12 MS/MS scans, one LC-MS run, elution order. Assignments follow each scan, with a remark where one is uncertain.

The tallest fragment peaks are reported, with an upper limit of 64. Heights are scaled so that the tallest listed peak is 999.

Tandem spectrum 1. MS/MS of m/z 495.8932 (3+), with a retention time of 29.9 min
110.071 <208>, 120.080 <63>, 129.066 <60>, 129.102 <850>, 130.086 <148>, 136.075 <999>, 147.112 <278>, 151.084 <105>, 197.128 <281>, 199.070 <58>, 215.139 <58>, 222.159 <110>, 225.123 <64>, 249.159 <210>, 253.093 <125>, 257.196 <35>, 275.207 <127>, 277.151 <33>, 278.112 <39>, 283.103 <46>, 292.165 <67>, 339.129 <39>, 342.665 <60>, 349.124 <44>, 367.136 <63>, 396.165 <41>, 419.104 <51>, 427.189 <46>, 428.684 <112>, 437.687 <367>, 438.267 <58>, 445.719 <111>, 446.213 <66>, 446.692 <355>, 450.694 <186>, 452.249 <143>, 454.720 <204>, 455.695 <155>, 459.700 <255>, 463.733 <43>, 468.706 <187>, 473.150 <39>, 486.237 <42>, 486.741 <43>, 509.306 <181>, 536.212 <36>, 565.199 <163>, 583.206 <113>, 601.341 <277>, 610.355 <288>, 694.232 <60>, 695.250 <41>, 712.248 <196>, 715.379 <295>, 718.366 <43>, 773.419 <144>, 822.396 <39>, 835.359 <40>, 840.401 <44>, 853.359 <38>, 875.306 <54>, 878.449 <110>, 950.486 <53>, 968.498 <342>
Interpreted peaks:
147.112 → y1 +K
275.207 → y2 +K
438.267 → y3 +Y
509.306 → y4 +A
610.355 → y5 +T
773.419 → y6 +Y
253.093 → b2 +HD
367.136 → b3 +N
583.206 → b5 +ES
712.248 → b6 +E
875.306 → b7 +Y
129.102 → y1-18
130.086 → y1-17
257.196 → y2-18
486.237 → y8-18(2+)
486.741 → y8-17(2+)
349.124 → b3-18
565.199 → b5-18
283.103 → b5-18(2+)
694.232 → b6-18
110.071 → immonium H
136.075 → immonium Y
Candidate sequences: {"HDNESEYTAYKK as its M+1 isotope": "almost certain, 99%"}
Elemental formula: C64H93N17O24
Explained intensity: 46%

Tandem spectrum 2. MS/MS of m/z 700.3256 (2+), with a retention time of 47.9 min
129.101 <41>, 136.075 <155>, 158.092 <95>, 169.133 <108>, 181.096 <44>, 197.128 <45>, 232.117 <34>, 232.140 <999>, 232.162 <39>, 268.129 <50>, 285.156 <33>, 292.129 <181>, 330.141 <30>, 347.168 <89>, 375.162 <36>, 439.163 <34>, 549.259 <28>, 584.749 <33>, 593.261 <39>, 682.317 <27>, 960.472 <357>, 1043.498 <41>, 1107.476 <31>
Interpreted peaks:
549.259 → y5
960.472 → y9
292.129 → b2 +YQ
439.163 → b3 +M(ox)
158.092 → y1-17
136.075 → immonium Y
Candidate sequences: {"YQM(ox)PSNLSSEAR as its M+1 isotope": "about even, 40%", "something else": "about even, 60%"}

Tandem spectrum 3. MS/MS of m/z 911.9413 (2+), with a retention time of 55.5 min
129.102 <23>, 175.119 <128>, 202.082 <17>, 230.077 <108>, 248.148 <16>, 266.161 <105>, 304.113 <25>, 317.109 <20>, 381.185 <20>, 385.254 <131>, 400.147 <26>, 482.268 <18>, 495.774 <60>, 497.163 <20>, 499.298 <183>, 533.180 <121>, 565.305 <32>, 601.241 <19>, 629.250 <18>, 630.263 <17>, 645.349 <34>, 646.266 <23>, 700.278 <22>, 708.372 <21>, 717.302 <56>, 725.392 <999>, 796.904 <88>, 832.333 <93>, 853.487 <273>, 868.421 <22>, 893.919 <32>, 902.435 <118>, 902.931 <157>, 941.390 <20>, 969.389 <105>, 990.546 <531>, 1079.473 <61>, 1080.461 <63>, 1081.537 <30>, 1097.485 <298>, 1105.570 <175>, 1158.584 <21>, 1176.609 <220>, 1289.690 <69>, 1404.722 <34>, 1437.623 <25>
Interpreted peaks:
175.119 → y1 +R
385.254 → y3 +PI
499.298 → y4 +N
725.392 → y6 +PE
853.487 → y7 +K
990.546 → y8 +H
495.774 → y8(2+)
1105.570 → y9 +D
1176.609 → y10 +A
1289.690 → y11 +L
645.349 → y11(2+)
1404.722 → y12 +D
796.904 → y14(2+) +ST
230.077 → b2 +ND
317.109 → b3 +S
533.180 → b5 +TD
646.266 → b6 +L
717.302 → b7 +A
832.333 → b8 +D
969.389 → b9 +H
1097.485 → b10 +K
1437.623 → b13 +PEN
482.268 → y4-17
708.372 → y6-17
400.147 → b4-18
700.278 → b7-17
1079.473 → b10-18
1080.461 → b10-17
202.082 → a2
941.390 → a9
902.435 → precursor-18(2+)
902.931 → precursor-17(2+)
266.161 → int HK
304.113 → int DST
381.185 → int DHK
Candidate sequences: {"NDSTDLADHKPENPIR as its M+1 isotope": "almost certain, 99%"}
Elemental formula: C75H120N24O29
Explained intensity: 95%

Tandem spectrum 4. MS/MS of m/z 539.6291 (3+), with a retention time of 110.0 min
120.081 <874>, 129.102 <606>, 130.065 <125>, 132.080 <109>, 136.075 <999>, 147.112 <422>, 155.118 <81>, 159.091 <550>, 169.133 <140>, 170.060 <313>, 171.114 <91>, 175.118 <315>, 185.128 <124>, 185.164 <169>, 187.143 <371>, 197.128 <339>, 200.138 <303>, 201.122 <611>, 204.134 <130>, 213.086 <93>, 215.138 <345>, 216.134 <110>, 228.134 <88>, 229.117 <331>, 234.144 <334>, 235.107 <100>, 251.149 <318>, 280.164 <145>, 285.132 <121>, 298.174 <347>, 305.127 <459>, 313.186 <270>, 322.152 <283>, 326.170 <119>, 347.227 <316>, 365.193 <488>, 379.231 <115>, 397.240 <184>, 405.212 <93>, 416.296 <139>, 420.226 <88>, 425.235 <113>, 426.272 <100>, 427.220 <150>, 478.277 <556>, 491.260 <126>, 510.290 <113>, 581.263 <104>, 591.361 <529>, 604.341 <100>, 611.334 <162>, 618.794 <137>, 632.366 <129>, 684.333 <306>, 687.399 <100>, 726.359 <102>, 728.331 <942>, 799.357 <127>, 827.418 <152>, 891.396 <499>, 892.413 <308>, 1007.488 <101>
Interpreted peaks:
147.112 → y1 +K
234.144 → y2 +S
347.227 → y3 +L
510.290 → y4 +Y
611.334 → y5 +T
726.359 → y6 +D
827.418 → y7 +T
228.134 → b2 +NL
365.193 → b3 +H
478.277 → b4 +L
591.361 → b5 +L
129.102 → y1-18
216.134 → y2-18
200.138 → a2
136.075 → immonium Y
Candidate sequences: {"NLHLLPTTDTYLSK as its M+1 isotope": "almost certain, 99%"}
Elemental formula: C73H118N18O23
Explained intensity: 32%

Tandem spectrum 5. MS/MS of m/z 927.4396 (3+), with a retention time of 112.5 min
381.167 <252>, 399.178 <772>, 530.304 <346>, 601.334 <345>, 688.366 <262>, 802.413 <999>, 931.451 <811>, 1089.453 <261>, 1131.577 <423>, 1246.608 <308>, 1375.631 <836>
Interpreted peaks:
530.304 → y4
601.334 → y5 +A
688.366 → y6 +S
802.413 → y7 +N
931.451 → y8 +E
1131.577 → y10 +SL
1246.608 → y11 +D
1375.631 → y12 +E
399.178 → b3 +NFH
381.167 → b3-18
Candidate sequences: {"NFHNAIDEFSTKEDSLENSALQNR as its M+1 isotope": "highly likely, 85%", "something else": "less likely, 15%"}
Elemental formula: C117H179N35O44
Explained intensity: 95%

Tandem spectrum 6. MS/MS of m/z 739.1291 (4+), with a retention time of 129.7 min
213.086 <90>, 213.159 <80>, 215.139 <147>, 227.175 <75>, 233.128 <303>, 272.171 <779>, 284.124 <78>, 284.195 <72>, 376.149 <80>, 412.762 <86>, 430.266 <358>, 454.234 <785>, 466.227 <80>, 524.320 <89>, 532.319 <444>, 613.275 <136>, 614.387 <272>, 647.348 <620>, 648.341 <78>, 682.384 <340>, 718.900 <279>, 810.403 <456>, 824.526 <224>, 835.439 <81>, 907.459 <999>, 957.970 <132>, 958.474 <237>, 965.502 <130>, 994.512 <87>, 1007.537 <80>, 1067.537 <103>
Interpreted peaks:
532.319 → y5
647.348 → y6 +D
810.403 → y7 +Y
907.459 → y8 +P
454.234 → y8(2+)
213.159 → b2 +VI
284.195 → b3 +A
957.970 → b16-18(2+)
215.139 → int TI
376.149 → int PYD
958.474 → b16-18(2+)+i
Candidate sequences: {"VIAEKDVFTWNHLDYTIPYDGATRK as its M+1 isotope": "highly likely, 90%"}
Elemental formula: C136H202N34O40
Explained intensity: 52%

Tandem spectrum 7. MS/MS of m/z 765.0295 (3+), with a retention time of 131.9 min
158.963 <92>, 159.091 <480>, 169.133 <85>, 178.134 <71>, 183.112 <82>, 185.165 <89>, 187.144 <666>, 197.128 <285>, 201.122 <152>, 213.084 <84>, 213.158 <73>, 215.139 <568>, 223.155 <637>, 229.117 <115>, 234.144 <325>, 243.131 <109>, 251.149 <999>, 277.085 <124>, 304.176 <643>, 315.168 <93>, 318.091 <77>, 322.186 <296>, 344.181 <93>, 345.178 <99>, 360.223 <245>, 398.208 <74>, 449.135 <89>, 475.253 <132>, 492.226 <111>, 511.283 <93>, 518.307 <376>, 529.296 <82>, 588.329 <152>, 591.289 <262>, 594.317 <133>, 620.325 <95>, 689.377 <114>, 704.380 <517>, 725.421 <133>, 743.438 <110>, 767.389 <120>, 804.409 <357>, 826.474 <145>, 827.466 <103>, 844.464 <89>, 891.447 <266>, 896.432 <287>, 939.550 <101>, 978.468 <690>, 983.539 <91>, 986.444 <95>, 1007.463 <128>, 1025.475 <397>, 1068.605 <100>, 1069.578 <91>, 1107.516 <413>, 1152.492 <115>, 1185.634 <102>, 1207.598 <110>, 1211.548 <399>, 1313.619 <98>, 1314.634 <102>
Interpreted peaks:
234.144 → y2 +SK
492.226 → y4 +EE
620.325 → y5 +K
767.389 → y6 +F
896.432 → y7 +E
1025.475 → y8 +E
1211.548 → y9 +W
251.149 → b2 +HL
322.186 → b3 +A
518.307 → b5 +PV
704.380 → b6 +W
345.178 → y3-18
1007.463 → y8-18
304.176 → b3-18
223.155 → a2
169.133 → int PV-28
197.128 → int PV
277.085 → int M(ox)E
159.091 → immonium W
Candidate sequences: {"HLAPVWM(ox)ETWEEFKEESK as its M+1 isotope": "almost certain, 98%"}
Elemental formula: C105H150N24O32S
Explained intensity: 48%

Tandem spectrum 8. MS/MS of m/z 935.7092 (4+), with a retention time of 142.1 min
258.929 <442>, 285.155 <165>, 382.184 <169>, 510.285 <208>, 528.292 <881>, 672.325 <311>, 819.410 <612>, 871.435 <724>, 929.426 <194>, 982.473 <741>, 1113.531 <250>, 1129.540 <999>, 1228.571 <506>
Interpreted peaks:
528.292 → y4
819.410 → y6 +YQ
982.473 → y7 +Y
1129.540 → y8 +F
285.155 → b3 +NVA
1228.571 → b11-17
382.184 → int PFH
Candidate sequences: {"NVATYKPIDENNKDLIYDTSNSLFYYQPFHK as its M+2 isotope": "about even, 50%", "something else": "about even, 50%"}

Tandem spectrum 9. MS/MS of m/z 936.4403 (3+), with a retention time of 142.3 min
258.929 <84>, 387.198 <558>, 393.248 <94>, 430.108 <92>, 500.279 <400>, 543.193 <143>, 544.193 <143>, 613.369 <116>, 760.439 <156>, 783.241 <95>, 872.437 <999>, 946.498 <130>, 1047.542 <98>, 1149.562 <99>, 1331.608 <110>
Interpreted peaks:
387.198 → y3 +PDR
500.279 → y4 +L
613.369 → y5 +I
760.439 → y6 +F
946.498 → y8 +GE
1047.542 → y9 +T
1331.608 → b13
872.437 → y7-17
Candidate sequences: {"LTLSPSGN(deam)DSETQYYTTGEFILPDR as its M+2 isotope": "more likely than not, 65%", "LTLSPSGNDSETQ(deam)YYTTGEFILPDR as its M+2 isotope": "less likely, 20%", "something else": "less likely, 15%"}

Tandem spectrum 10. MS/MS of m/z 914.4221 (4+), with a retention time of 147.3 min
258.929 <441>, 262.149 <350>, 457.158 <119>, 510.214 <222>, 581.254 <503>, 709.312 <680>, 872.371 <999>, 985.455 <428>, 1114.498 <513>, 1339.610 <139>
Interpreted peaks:
262.149 → y2 +SR
510.214 → y4 +C(mmts)V
581.254 → y5 +A
709.312 → y6 +Q
872.371 → y7 +Y
985.455 → y8 +L
1114.498 → y9 +E
Candidate sequences: {"LKDIM(ox)NDDKTIDYEGVESLSQEELYQAC(mmts)VSR as its M+1 isotope": "about even, 55%", "something else": "about even, 45%"}

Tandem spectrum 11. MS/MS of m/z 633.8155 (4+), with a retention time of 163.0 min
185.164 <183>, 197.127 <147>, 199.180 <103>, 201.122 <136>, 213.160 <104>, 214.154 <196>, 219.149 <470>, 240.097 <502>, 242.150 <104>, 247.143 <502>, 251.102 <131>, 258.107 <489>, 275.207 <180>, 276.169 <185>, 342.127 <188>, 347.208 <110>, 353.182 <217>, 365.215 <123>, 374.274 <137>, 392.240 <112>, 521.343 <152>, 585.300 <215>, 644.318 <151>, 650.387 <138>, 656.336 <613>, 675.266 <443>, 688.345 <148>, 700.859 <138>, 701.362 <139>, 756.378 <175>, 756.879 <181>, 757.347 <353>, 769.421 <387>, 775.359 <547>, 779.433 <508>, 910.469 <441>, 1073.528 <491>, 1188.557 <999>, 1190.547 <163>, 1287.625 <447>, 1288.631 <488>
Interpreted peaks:
275.207 → y2 +KK
374.274 → y3 +V
521.343 → y4 +F
650.387 → y5 +E
779.433 → y6 +E
910.469 → y7 +M
1073.528 → y8 +Y
1188.557 → y9 +D
1287.625 → y10 +V
644.318 → y10(2+)
700.859 → y11(2+) +L
276.169 → b2 +FK
347.208 → b3 +A
775.359 → b7
756.378 → y12-17(2+)
757.347 → b7-18
185.164 → int LV-28
213.160 → int LV
214.154 → int QL-28
219.149 → int FV-28
240.097 → int EQ-18
242.150 → int QL
247.143 → int FV
258.107 → int EQ
342.127 → int PDE
701.362 → y11(2+)+i
756.879 → y12-17(2+)+i
1288.631 → y10+i
Candidate sequences: {"FKAPDESVEQLVDYMEEFVKK as its M+1 isotope": "almost certain, 99%"}
Elemental formula: C115H175N25O37S
Explained intensity: 75%

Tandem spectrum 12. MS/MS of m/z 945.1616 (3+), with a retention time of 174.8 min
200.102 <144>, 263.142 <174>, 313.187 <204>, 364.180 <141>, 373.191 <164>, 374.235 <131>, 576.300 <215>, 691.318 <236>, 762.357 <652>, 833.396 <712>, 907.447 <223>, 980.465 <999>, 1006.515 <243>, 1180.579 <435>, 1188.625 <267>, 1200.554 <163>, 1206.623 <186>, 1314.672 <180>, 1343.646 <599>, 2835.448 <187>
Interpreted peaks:
374.235 → y3 +NLK
576.300 → y5 +SD
691.318 → y6 +D
762.357 → y7 +A
833.396 → y8 +A
980.465 → y9 +F
1180.579 → y11 +SL
1343.646 → y12 +Y
907.447 → b8
1006.515 → b9 +V
1206.623 → b11 +LS
1188.625 → b11-18
Candidate sequences: {"KSYDSVINVLSVALYSLFAADSDNLK as its M+1 isotope": "highly likely, 90%"}
Elemental formula: C128H202N30O42
Explained intensity: 78%

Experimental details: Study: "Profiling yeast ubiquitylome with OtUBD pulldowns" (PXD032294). Sample from Saccharomyces cerevisiae. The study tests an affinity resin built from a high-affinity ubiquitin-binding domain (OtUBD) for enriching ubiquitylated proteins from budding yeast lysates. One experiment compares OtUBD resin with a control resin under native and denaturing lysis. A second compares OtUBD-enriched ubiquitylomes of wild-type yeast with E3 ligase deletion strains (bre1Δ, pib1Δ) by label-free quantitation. Experimental condition: material: whole cell lysate, affinity pulldown eluate; medium: YPD; time: mid-exponential phase. The protein sample was treated with trypsin for digestion. Instrument | Q Exactive.